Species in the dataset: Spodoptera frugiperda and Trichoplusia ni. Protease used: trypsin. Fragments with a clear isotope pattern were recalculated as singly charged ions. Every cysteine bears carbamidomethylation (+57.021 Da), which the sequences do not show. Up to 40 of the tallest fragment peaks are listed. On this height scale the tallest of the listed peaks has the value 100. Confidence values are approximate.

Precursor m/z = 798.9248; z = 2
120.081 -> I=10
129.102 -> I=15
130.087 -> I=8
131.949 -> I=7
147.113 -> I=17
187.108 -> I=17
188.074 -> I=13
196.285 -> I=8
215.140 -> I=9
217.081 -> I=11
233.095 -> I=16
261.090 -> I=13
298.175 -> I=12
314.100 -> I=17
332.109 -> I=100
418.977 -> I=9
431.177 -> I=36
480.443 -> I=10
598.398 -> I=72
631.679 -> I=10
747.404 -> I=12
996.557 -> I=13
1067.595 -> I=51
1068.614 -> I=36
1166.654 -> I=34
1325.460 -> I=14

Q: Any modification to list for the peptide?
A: Nope.

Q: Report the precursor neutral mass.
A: A neutral mass of 1595.835 Da follows from (m/z − 1.00728) × 2.

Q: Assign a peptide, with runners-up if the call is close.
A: DTDVVANFHPQIIK
Chance of being right: 99%

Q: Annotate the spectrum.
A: 332.109 (b3), 598.398 (y5), 1067.595 (y9), 431.177 (b4), 1166.654 (y10), 314.100 (b3-H2O), 147.113 (y1), 129.102 (y1-H2O), 996.557 (y8), 217.081 (b2), 120.081 (immonium F), 130.087 (y1-NH3)

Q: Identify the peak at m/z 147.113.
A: The peak at m/z 147.113 comes from y1, that is, the last residue (K), charge 1+.

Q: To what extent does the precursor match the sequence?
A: m/z calculated: 798.9227. Resulting error: +2.7 ppm.

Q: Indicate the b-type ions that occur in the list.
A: b2, b3 and b4.

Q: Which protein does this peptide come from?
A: Apoptotic protease-activating factor 1-like isoform X1 (LOC113498317, A0A7E5W0G1, Trichoplusia ni), residues 278 to 291.